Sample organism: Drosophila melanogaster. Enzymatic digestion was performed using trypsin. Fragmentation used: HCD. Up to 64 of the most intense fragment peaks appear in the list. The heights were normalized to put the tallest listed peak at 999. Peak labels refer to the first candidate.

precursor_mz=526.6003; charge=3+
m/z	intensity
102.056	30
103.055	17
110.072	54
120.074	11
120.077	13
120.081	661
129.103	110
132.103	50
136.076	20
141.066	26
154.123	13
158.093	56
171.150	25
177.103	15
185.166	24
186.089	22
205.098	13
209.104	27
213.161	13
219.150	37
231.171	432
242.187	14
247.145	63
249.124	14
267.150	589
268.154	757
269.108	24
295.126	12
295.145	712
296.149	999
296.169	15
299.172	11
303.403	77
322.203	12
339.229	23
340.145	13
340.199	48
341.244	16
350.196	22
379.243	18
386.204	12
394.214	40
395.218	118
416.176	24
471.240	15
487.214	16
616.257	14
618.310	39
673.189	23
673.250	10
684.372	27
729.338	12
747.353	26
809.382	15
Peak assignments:
120.08	F immonium
158.09	a2
110.07	H immonium
132.10	y1
340.20	y3
618.31	y5
102.06	E immonium
684.37	b7
747.35	y6
186.09	b2
471.24	y4
729.34	y6-H2O
299.17	b3
Suggested sequence: NALKEAGFEFMHAL
Conf.: 98%
Close rivals: none close
Elemental formula: C72H108N18O20S
Theoretical neutral mass: 1576.7708 Da
Precursor mass error: +5.2 ppm
Backbone bonds with an ion: 8 of 13
Observed mass: 1576.779 Da
Cleavage: one end was not made by the enzyme